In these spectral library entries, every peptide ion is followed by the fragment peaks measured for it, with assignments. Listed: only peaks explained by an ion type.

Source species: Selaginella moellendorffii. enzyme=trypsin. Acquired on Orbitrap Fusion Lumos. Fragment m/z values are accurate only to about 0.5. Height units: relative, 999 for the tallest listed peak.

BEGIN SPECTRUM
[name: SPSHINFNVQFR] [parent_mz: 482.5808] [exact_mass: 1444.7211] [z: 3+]
#Product m/z	Abund	Ion
450.37	999	y3
449.55	595	b8++
498.97	579	b9++
549.43	484	y4
451.42	390	y3 iso1
322.25	326	y2
663.48	312	y5
462.95	307	y7++
636.50	262	b11++ or b6
392.48	248	b7++ or y9+++
318.80	245	b6++
END SPECTRUM
Confidence: high

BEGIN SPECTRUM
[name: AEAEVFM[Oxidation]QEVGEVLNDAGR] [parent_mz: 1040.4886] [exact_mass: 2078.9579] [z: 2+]
#Product m/z	Abund	Ion
930.61	999	y9
1023.67	538	a9
931.76	337	y9 iso1
645.46	299	y6
1150.73	264	b10
1029.75	252	y10
744.58	247	y7
627.53	216	y6-H2O
1435.95	215	b13
1151.81	170	b10 iso1
745.77	149	y7 iso1
1436.93	138	b13 iso1
1336.86	136	b12
1433.97	131	y13
1158.81	125	y11
532.35	119	y5
1337.85	117	b12 iso1
646.66	103	y6 iso1
873.55	98	y8
END SPECTRUM
Confidence: high

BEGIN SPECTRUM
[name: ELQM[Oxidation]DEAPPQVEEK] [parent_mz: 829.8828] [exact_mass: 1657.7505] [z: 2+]
#Product m/z	Abund	Ion
815.51	999	b7-H2O
744.54	684	b6-H2O
897.64	559	y8
709.22	546	y12++
615.44	357	b5-H2O
1254.87	348	b11
500.45	319	b4-H2O
898.51	313	y8 iso1
729.65	304	y6
1141.80	282	y10
762.51	218	b6
1288.93	200	y11
1236.82	171	b11-H2O
504.39	169	y4
405.28	148	y3
1155.72	134	b10
730.57	131	y6 iso1
1289.97	119	y11 iso1
1026.74	115	y9
END SPECTRUM
Confidence: high

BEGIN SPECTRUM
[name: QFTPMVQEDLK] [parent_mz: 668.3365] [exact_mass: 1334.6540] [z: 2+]
#Product m/z	Abund	Ion
659.69	999	prec-H2O++
632.42	211	y5
480.43	201	y8++
959.77	190	y8
1060.85	93	y9
960.69	87	y8 iso1
633.56	73	y5 iso1
687.44	64	b6-NH3
731.72	58	y6
360.28	43	b3-NH3
END SPECTRUM
Confidence: fairly high

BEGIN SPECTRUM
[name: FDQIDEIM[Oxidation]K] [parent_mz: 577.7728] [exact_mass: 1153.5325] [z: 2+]
#Product m/z	Abund	Ion
569.14	999	prec-H2O++
651.42	797	y5
764.57	572	y6
504.39	350	b4
447.02	322	y7++
892.59	310	y7
652.42	305	y5 iso1
391.28	253	b3
1008.65	197	b8
765.55	191	y6 iso1
536.46	189	y4
893.60	153	y7 iso1
476.43	119	a4
619.34	116	b5
1007.62	87	y8
263.18	86	b2
537.42	81	y4 iso1
1009.65	79	b8 iso1
730.38	70	b6-H2O
407.41	65	y3
294.19	63	y2
861.59	59	b7
END SPECTRUM
Confidence: high